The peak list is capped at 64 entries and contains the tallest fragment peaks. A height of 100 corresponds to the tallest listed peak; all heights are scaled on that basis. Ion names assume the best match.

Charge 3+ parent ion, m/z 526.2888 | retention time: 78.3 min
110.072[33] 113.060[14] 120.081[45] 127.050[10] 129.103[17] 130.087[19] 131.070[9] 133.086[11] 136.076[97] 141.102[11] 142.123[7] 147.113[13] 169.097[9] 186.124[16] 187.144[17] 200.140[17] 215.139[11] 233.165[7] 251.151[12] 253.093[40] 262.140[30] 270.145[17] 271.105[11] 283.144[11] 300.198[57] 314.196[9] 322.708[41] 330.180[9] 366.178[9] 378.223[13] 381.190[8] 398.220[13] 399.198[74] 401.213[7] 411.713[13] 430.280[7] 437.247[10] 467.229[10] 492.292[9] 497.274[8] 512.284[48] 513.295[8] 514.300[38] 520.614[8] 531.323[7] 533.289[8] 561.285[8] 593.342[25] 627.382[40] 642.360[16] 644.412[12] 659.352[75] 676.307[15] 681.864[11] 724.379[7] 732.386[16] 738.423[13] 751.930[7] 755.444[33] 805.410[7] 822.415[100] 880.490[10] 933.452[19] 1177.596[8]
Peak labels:
147.113 → y1
262.140 → y2
399.198 → y3
512.284 → y4
659.352 → y5
330.180 → y5++
822.415 → y6
411.713 → y6++
1177.596 → y9
681.864 → y10++
732.386 → y11++
215.139 → b2
514.300 → b4
627.382 → b5
314.196 → b5++
755.444 → b6
378.223 → b6++
533.289 → b8++
129.103 → y1-H2O
130.087 → y1-NH3
381.190 → y3-H2O
933.452 → y7-NH3
467.229 → y7-NH3++
497.274 → b4-NH3
738.423 → b6-NH3
187.144 → a2
520.614 → p-NH3+++
251.151 → int IH
253.093 → int HD
366.178 → int IHD
398.220 → int FIH
401.213 → int TK(+57.02)N
561.285 → int YFIH
110.072 → imm. H
120.081 → imm. F
136.076 → imm. Y
Ranking:
- LTK(+57.02)NLQYFIHDK (90%)
Modified residues: carbamidomethylation on K3; Chemical formula: C73H113N19O20; Theoretical neutral mass: 1575.8409 Da; Precursor mass error: +2.3 ppm; Intensity explained: 71%; From protein: 5'-3' exoribonuclease 1 (XRN1, P22147); Position in protein: 143-154; Protein's organism: Saccharomyces cerevisiae; Precursor neutral mass: 1575.845 Da

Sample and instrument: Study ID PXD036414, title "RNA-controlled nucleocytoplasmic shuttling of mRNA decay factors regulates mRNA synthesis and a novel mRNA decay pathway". Source organism: Saccharomyces cerevisiae. Recorded for this sample: treatment: anti-FLAG pull-down (bait Xrn1-FLAG); extract: SDS-PAGE in-gel tryptic digest. For digestion, trypsin was used. Instrument and fragmentation method: Q Exactive, HCD.